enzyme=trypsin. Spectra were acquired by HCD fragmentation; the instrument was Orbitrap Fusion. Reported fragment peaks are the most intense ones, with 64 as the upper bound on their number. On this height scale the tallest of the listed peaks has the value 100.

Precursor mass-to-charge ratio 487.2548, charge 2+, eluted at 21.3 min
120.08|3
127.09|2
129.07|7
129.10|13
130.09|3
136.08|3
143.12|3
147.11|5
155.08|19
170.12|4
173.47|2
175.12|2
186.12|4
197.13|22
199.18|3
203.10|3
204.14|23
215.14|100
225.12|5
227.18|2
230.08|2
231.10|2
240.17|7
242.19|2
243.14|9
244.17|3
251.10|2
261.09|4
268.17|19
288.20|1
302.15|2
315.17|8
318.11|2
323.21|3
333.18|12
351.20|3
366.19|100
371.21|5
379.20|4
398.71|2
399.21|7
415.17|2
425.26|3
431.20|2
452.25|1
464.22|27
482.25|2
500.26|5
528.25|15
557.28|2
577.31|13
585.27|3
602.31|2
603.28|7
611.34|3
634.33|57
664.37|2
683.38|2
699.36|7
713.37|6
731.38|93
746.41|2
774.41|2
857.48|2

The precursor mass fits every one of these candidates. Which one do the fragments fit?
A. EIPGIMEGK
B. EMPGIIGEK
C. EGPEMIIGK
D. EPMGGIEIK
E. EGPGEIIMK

A
Totals of matched b and y ions: 9 for A, 5 for B, 2 for C, 3 for D and 1 for E.

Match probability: 0.99
Ion assignments:
m/z 127.09: PG-CO internal
m/z 129.10: y1-H2O+
m/z 130.09: y1-NH3+
m/z 147.11: y1+
m/z 155.08: PG internal
m/z 186.12: y2-H2O+
m/z 204.14: y2+
m/z 215.14: a2+
m/z 225.12: b2-H2O+
m/z 243.14: b2+
m/z 261.09: ME internal
m/z 268.17: IPG internal
m/z 302.15: GIM internal
m/z 315.17: y3-H2O+
m/z 318.11: MEG internal
m/z 333.18: y3+
m/z 366.19: y7++
m/z 379.20: b4-H2O+
m/z 399.21: PGIM internal
m/z 431.20: GIME internal
m/z 464.22: y4+
m/z 528.25: PGIME internal
m/z 577.31: y5+
m/z 585.27: PGIMEG internal
m/z 634.33: y6+
m/z 713.37: y7-H2O+
m/z 731.38: y7+